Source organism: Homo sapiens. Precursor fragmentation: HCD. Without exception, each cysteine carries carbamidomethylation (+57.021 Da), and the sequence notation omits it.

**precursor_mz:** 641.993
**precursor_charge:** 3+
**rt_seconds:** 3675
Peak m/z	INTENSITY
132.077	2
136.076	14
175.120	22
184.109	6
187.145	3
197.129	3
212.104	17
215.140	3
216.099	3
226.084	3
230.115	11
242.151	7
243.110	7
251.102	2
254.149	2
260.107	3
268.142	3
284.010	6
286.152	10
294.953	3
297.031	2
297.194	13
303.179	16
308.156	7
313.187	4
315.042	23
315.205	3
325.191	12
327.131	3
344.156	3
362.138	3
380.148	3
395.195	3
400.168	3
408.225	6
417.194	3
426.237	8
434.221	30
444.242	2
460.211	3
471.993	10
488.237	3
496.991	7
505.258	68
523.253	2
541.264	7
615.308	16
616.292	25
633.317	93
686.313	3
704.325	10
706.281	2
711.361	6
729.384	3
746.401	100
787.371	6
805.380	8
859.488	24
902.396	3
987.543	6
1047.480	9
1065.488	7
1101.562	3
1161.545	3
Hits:
1. AGTLTDYTNQLLQAMQR - confident
Elemental formula: C81H134N24O28S; Intensity explained: 78%; Bonds covered: 9 of 16; From protein: DCC-interacting protein 13-beta (APPL2, Q8NEU8); Position in protein: 30-46; Order not shown by the fragments: A1-T3, L4-N9
Ions assigned:
| m/z | ion |
|---|---|
| 175.120 | y1 |
| 303.179 | y2 |
| 434.221 | y3 |
| 505.258 | y4 |
| 633.317 | y5 |
| 746.401 | y6 |
| 859.488 | y7 |
| 987.543 | y8 |
| 230.115 | b3 |
| 1065.488 | b10 |
| 286.152 | y2-NH3 |
| 417.194 | y3-NH3 |
| 488.237 | y4-NH3 |
| 616.292 | y5-NH3 |
| 729.384 | y6-NH3 |
| 212.104 | b3-H2O |
| 325.191 | b4-H2O |
| 426.237 | b5-H2O |
| 541.264 | b6-H2O |
| 704.325 | b7-H2O |
| 805.380 | b8-H2O |
| 1047.480 | b10-H2O |
| 1161.545 | b11-NH3 |
| 187.145 | TL-CO internal |
| 197.129 | TL-H2O internal |
| 215.140 | TL internal |
| 216.099 | TN internal |
| 242.151 | QL internal |
| 243.110 | NQ internal |
| 260.107 | MQ internal |
| 313.187 | LQA internal |
| 344.156 | TNQ internal |
| 362.138 | TDY-H2O internal |
| 380.148 | TDY internal |
| 136.076 | imm. Y |